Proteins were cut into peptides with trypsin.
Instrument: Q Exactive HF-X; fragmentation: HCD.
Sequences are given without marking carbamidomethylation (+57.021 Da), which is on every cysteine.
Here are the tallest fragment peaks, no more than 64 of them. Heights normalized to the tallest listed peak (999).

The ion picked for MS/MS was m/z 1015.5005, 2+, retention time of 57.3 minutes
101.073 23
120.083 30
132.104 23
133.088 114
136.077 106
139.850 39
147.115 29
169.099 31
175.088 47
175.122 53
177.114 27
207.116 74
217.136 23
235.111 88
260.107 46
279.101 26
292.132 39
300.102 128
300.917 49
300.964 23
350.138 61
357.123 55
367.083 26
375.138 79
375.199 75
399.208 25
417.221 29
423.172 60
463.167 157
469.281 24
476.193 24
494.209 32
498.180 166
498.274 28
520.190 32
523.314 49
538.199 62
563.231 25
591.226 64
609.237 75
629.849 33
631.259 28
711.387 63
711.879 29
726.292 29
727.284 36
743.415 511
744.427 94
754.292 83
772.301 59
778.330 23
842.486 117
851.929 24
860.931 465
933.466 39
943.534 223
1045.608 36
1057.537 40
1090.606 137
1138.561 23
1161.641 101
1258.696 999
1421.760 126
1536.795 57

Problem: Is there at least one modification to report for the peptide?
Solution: Yes, the peptide is modified: oxidation on W4.

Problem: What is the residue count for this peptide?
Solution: 18 residues.

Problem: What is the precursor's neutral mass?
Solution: Result 2028.986 Da; calc: (m/z − 1.00728) × 2.

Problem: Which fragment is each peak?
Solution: immonium F (120.083), immonium Y (136.077), internal PA (169.099), y1 (175.122), a2 (207.116), b2 (235.111), internal GW[Oxidation] (260.107), internal DY (279.101), b3 (292.132), internal GW[Oxidation]D (375.138), y3 (375.199), internal PAFT (417.221), internal YGW[Oxidation] (423.172), b4-H2O (476.193), b4 (494.209), internal YGW[Oxidation]D (538.199), b5-H2O (591.226), b5 (609.237), y12 2+ (629.849), y13 2+ (711.387), y7 (743.415), b6-H2O (754.292), b6 (772.301), y8 (842.486), y15-H2O 2+ (860.931), y9 (943.534), y10 (1090.606), y11 (1161.641), y12 (1258.696), y13 (1421.760), y14 (1536.795)

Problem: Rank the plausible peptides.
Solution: AYGW[Oxidation]DYPAFTVPTAVAER
Est. probability: 90%
Alternative assignments: nothing close

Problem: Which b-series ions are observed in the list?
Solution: b2, b3, b4, b5 and b6.

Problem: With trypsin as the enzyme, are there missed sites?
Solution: Missed sites: 0.

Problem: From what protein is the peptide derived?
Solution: Transketolase (tkt, A0AAW9JZU0, Carnobacterium maltaromaticum), residues 277 to 294.